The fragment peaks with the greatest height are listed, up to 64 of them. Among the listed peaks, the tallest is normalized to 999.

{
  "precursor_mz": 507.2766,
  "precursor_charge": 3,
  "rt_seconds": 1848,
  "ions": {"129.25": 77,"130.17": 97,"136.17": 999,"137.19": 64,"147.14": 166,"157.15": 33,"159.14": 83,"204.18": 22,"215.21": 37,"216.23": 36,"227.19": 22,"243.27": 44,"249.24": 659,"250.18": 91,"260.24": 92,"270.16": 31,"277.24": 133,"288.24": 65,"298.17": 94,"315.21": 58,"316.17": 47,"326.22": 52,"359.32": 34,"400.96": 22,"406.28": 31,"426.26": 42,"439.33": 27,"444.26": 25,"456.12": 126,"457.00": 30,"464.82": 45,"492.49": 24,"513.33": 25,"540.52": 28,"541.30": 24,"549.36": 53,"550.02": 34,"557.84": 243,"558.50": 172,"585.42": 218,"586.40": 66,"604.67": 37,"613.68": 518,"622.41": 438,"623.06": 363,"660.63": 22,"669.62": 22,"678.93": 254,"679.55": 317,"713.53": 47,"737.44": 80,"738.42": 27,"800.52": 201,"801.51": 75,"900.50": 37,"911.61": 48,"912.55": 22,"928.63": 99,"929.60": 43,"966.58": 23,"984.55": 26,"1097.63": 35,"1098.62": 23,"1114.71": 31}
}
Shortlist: {"YLEWQSKPEVIK": "firm, 98%"}
Calculated mass: 1518.8082 Da
Precursor mass error: -0.2 ppm
Intensity explained: 59%
Bond coverage: 9 of 11
Protein's organism: Ruminiclostridium cellulolyticum
Observed mass: 1518.808 Da
Annotation:
147.14 → y1
260.24 → y2
359.32 → y3
585.42 → y5
713.53 → y6
800.52 → y7
400.96 → y7++
928.63 → y8
464.82 → y8++
1114.71 → y9
557.84 → y9++
622.41 → y10++
277.24 → b2
406.28 → b3
129.25 → y1-H2O
130.17 → y1-NH3
243.27 → y2-NH3
911.61 → y8-NH3
1097.63 → y9-NH3
249.24 → a2
456.12 → y8-H2O++ or y8-NH3++
136.17 → Y immonium
159.14 → W immonium
586.40 → y5 isotope
801.51 → y7 isotope
912.55 → y8-NH3 isotope
929.60 → y8 isotope
1098.62 → y9-NH3 isotope

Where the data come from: The sample: organism: Ruminiclostridium cellulolyticum + Desulfovibrio vulgaris + Methanospirillum hungatei + Methanosaeta concilii; strain: H10 + Hildenborough + JF-1 + GP6; material: cells (quad-culture cell pellet); medium: modified VM medium with 10 g/L cellulose. The proteins underwent trypsin digestion. Which instrument and fragmentation? LTQ Orbitrap Elite and HCD. Fragment tolerance: 0.5 m/z.